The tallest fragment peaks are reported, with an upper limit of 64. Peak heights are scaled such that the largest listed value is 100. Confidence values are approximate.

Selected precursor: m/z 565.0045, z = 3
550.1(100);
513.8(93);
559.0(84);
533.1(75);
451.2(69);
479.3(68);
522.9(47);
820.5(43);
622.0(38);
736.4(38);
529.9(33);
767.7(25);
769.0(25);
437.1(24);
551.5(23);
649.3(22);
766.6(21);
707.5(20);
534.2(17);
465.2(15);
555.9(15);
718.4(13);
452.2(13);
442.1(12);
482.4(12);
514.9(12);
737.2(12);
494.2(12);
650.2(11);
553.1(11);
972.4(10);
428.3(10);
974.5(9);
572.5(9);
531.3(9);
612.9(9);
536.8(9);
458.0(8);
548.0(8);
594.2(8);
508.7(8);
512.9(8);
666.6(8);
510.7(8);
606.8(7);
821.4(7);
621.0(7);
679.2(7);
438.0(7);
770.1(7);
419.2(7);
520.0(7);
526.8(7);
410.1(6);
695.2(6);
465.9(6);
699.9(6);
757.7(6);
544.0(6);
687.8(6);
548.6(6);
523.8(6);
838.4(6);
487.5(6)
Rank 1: [+304.2071]-C[+57.0215]EILHSVVK[+304.2071]
Match confidence: confident
Formula: C63[13C]14H131N15[15N]4O20S
Calculated monoisotopic mass: 1691.9890 Da
Intensity explained: 60%
Backbone bonds with an ion: 8 of 8
Precursor neutral mass: 1691.992 Da
Ions assigned: y(1) = 451.2, y(3) = 649.3, y(4) = 736.4, y(6)^2 = 494.2, b(1) = 465.2, b(2) = 594.2, b(3) = 707.5, b(4) = 820.5, b(5)^2 = 479.3, b(6)^2 = 522.9, b(7)^2 = 572.5, b(8)^2 = 622.0, b(6)-18^2 = 513.8, b(8)-18^2 = 612.9, a(3) = 679.2, a(1) or y(5)^2 = 437.1, y(2) or y(7)^2 = 550.1, precursor-18^3 = 559.0, y(1)+i = 452.2, y(3)+i = 650.2, y(4)+i = 737.2, b(4)+i = 821.4

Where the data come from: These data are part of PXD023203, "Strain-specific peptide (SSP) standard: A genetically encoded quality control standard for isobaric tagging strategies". The sample was obtained from Mus musculus. Experimental condition: material: liver; mixed channels: liver from 8 mouse strains (129S1/SvImJ, A/J, C57BL/6J, CAST/EiJ, NOD/ShiLtJ, NZO/HlLtJ, PWK/PhJ, WSB/EiJ). Proteolysis: trypsin. The instrument in this experiment was Orbitrap Eclipse; ions were fragmented by CID. Expect fragment mass errors of up to 0.5 m/z.